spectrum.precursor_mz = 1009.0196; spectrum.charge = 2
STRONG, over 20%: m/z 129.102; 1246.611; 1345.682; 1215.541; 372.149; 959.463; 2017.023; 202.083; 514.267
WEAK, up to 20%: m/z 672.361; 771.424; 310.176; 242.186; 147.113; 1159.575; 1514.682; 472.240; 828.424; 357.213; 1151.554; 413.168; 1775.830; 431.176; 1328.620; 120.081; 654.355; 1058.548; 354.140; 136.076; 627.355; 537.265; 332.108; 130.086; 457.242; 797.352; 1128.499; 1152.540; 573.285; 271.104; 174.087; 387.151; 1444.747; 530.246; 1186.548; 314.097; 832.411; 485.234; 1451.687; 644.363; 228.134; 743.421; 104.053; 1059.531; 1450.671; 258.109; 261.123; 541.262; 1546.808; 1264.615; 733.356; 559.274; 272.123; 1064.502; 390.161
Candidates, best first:
  LKDDTVVSTVMSNLGFYK (99%)
Modified residues: none
Calculated mass: 2016.0238 Da
Precursor error: +0.4 ppm
Explained intensity: 69%
Bonds covered: 14 of 17
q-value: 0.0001
Order not fixed by the main ion series: L1-K2, T9-V10, S12-N13
Explained peaks: 147.113 is y1 | 310.176 is y2 | 457.242 is y3 | 514.267 is y4 | 627.355 is y5 | 828.424 is y7 | 959.463 is y8 | 1159.575 is y10 | 1246.611 is y11 | 1345.682 is y12 | 1444.747 is y13 | 1775.830 is y16 | 242.186 is b2 | 357.213 is b3 | 472.240 is b4 | 573.285 is b5 | 672.361 is b6 | 771.424 is b7 | 129.102 is y1-H2O | 130.086 is y1-NH3 | 644.363 is a6 | 2017.023 is parent | 174.087 is int(SN-CO) | 202.083 is int(SN) | 228.134 is int(NL) | 314.097 is int(DDT-H2O) | 332.108 is int(DDT) | 431.176 is int(DDTV) | 104.053 is imm(M) | 120.081 is imm(F) | 136.076 is imm(Y)

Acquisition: This sample is of Bacillus subtilis subsp. subtilis str. 168 origin. Conditions of this sample: strain: 168. Proteolytic enzyme: trypsin. The data come from Q Exactive.